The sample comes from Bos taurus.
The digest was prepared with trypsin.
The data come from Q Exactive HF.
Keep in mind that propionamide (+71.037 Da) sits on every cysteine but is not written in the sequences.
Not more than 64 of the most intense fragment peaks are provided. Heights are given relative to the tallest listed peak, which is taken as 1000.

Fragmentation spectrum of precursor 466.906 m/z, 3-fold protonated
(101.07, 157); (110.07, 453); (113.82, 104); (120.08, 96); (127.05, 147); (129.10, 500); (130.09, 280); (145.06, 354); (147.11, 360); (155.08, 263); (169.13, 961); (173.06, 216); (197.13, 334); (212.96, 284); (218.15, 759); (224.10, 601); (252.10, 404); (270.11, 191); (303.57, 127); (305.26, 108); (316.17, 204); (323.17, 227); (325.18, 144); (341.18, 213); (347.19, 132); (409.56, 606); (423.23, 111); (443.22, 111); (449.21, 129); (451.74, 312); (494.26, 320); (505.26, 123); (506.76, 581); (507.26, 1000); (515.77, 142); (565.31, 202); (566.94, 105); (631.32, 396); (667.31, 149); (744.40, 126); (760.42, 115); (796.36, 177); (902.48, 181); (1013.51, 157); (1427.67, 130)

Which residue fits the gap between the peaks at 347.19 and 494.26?
Measured gap 147.07 versus residue mass 147.07: a match to phenylalanine (F).

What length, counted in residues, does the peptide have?
13 residues.

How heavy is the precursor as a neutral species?
A neutral mass of 1397.696 Da follows from (m/z − 1.00728) × 3.

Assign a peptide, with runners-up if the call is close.
DGPVQGTIHFEAK
Conf.: 99%
Not ruled out: none close

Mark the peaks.
Q immonium (101.07) | H immonium (110.07) | F immonium (120.08) | y1-H2O (129.10) | y1-NH3 (130.09) | a2 (145.06) | y1 (147.11) | internal GP (155.08) | internal PV-CO (169.13) | b2 (173.06) | internal PV (197.13) | y2 (218.15) | b3-H2O (252.10) | b3 (270.11) | y5^2 (316.17) | internal PVQ (325.18) | y3 (347.19) | y11^3 (409.56) | y7^2 (423.23) | y8-NH3^2 (443.22) | y8^2 (451.74) | y4 (494.26) | y9-H2O^2 (506.76) | y9-NH3^2 (507.26) | y9^2 (515.77) | y10^2 (565.31) | y5 (631.32) | y6 (744.40) | y8 (902.48) | y9-NH3 (1013.51)